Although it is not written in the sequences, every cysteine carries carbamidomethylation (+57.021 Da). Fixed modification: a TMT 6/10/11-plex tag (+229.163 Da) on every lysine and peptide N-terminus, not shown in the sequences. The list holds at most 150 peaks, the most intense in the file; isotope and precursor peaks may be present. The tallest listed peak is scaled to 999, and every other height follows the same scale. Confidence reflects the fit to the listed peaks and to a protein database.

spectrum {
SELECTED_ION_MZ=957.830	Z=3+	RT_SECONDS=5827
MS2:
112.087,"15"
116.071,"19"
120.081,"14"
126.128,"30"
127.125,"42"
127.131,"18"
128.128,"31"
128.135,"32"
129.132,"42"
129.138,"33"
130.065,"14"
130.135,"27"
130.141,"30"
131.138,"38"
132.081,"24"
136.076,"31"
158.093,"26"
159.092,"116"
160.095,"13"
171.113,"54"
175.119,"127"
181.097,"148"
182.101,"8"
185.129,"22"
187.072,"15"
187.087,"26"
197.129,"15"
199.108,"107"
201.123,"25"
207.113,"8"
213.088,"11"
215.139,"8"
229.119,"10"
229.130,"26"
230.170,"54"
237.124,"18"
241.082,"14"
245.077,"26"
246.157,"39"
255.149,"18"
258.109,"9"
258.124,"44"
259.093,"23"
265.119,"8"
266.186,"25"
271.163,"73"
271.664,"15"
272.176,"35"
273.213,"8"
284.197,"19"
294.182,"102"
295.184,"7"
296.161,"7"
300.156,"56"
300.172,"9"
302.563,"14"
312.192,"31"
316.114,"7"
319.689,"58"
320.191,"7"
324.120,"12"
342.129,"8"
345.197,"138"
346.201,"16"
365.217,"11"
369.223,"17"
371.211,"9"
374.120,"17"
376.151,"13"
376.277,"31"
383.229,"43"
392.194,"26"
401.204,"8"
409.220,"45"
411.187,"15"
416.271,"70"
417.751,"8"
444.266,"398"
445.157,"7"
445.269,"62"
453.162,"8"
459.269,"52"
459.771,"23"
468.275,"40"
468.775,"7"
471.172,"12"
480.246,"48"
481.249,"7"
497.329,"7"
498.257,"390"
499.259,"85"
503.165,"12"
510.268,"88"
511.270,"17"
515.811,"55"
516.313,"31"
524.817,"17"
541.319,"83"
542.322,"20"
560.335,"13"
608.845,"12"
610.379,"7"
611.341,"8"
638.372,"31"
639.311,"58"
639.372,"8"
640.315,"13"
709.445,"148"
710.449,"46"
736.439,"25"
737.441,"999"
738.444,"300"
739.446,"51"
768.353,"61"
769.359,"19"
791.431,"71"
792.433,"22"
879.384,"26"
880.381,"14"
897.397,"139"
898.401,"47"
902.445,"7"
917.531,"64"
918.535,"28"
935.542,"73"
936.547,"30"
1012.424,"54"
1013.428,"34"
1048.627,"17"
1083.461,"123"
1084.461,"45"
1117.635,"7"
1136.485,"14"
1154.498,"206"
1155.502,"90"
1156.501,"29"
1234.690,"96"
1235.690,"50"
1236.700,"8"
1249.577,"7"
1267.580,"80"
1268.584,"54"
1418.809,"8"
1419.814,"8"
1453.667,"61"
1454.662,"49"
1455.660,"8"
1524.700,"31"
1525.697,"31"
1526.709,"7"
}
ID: DVPPVPTLADIAWIAADEEETYAR
ID confidence: 0.99
Chemical formula: C127[13C]4H200N29[15N]O42
Calculated mass: 2870.4541 Da
Share of listed intensity explained: 87%
Bonds covered: 21 of 23
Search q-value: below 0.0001
Protein match: Mitochondrial fission regulator 1-like (Mtfr1l, Q9CWE0)
Residues: 52-75
Taxon: Mus musculus
Neutral mass: 2870.468 Da
Order taken from the database: P6-T7, A9-D10
Ions assigned:
112.087 → imm. R-NH3
126.128 → reporter ion
127.125 → reporter ion
127.131 → reporter ion
128.128 → reporter ion
128.135 → reporter ion
129.132 → reporter ion
129.138 → reporter ion
130.135 → reporter ion
130.141 → reporter ion
131.138 → reporter ion
136.076 → imm. Y
158.093 → y1-NH3
159.092 → imm. W
160.095 → imm. W 13C
171.113 → int(PT-CO)
175.119 → y1
181.097 → int(PT-H2O)
182.101 → int(PT-H2O) 13C
185.129 → int(LA)
187.072 → int(AD)
197.129 → int(VP)
199.108 → int(PT)
201.123 → int(DI-CO)
215.139 → int(TL)
229.119 → int(DI)
229.130 → y2-NH3
230.170 → intact tag
237.124 → int(TY-CO)
241.082 → int(EE-H2O)
245.077 → int(DE)
246.157 → y2
258.109 → int(AAD)
258.124 → int(AW)
259.093 → int(EE)
265.119 → int(TY)
272.176 → int(WI-CO)
294.182 → int(VPP)
295.184 → int(VPP) 13C
300.156 → int(LAD)
300.172 → int(WI)
312.192 → int(PTL)
316.114 → int(ADE)
345.197 → b1
346.201 → b1 13C
371.211 → int(IAW)
374.120 → int(DEE)
383.229 → int(PTLA)
392.194 → y3-NH3
401.204 → int(TLAD)
409.220 → y3
416.271 → a2
444.266 → b2
445.157 → int(ADEE)
445.269 → b2 13C
498.257 → int(PTLAD)
499.259 → int(PTLAD) 13C
503.165 → int(DEEE)
510.268 → y4
511.270 → y4 13C
541.319 → b3
542.322 → b3 13C
610.379 → a4
611.341 → int(PTLADI)
638.372 → b4
639.311 → y5
639.372 → b4 13C
640.315 → y5 13C
709.445 → a5
710.449 → a5 13C
737.441 → b5
738.444 → b5 13C
739.446 → b5 13C2
768.353 → y6
769.359 → y6 13C
879.384 → y7-H2O
880.381 → y7-H2O 13C
897.397 → y7
898.401 → y7 13C
917.531 → b7-H2O
918.535 → b7-H2O 13C
935.542 → b7
936.547 → b7 13C
1012.424 → y8
1013.428 → y8 13C
1048.627 → b8
1083.461 → y9
1084.461 → y9 13C
1136.485 → y10-H2O
1154.498 → y10
1155.502 → y10 13C
1156.501 → y10 13C2
1234.690 → b10
1235.690 → b10 13C
1236.700 → b10 13C2
1249.577 → y11-H2O
1267.580 → y11
1268.584 → y11 13C
1418.809 → b12
1419.814 → b12 13C
1453.667 → y12
1454.662 → y12 13C
1455.660 → y12 13C2
1524.700 → y13
1525.697 → y13 13C
1526.709 → y13 13C2

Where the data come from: Sample species: Mus musculus. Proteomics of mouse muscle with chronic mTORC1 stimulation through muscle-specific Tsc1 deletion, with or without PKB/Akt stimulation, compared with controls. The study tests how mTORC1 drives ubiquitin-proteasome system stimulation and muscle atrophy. Sample conditions: material: skeletal muscle. The digestion used trypsin. The mass spectrometer used for acquisition was Q Exactive HF.